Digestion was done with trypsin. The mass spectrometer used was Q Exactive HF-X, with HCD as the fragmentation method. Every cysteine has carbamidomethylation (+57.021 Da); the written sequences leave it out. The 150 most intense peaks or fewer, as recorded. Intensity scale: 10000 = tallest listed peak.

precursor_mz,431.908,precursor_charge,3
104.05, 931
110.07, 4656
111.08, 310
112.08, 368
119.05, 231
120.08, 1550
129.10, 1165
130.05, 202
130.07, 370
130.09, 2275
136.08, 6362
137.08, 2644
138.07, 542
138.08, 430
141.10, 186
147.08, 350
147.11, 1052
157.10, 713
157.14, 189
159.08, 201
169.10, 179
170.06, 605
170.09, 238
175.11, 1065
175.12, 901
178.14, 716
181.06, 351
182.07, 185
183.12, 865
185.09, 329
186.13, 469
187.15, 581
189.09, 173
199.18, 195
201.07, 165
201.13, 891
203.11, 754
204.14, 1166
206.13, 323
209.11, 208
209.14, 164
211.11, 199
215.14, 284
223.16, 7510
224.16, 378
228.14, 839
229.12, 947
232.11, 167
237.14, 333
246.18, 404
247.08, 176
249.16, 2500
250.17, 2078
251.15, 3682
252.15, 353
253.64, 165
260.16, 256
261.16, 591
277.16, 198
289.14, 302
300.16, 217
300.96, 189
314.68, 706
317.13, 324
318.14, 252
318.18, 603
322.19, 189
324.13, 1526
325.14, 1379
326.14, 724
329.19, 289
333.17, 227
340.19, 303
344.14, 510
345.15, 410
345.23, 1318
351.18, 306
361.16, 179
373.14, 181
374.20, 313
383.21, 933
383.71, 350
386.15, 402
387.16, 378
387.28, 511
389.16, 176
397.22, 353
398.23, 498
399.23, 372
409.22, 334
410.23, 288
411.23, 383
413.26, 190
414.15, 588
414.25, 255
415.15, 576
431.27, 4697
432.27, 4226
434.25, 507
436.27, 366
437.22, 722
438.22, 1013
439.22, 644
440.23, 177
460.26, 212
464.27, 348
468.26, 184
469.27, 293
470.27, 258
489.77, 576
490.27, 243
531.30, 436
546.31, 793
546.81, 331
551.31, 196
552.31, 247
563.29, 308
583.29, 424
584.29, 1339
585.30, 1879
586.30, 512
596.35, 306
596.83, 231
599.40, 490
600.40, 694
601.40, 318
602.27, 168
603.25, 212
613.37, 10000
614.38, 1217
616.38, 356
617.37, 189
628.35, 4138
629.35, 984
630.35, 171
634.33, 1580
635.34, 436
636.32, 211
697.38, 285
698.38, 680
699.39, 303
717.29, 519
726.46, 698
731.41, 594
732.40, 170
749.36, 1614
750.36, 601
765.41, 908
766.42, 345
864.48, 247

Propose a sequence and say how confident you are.
TTLNVHPADGIR (confidence 0.99)

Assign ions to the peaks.
imm. H 110.07, y_6 628.35, y_3 345.23, a_2 175.11, y_6 iso1 629.35, y_7(2+) 383.21, y_7 765.41, y_1 175.12, y_10(2+) 546.31, b_2 203.11, y_6(2+) 314.68, y_9(2+) 489.77, y_11(3+) 398.23, y_5 531.30, y_7(2+) iso1 383.71, y_7 iso1 766.42, b_8-NH3(2+) 409.22, y_10(2+) iso1 546.81, b_2-H2O 185.09, y_7-H2O(2+) 374.20, imm. H iso1 111.08, y_8 864.48, y_9(2+) iso1 490.27, y_11(2+) 596.83, y_4 460.26, y_6 iso2 630.35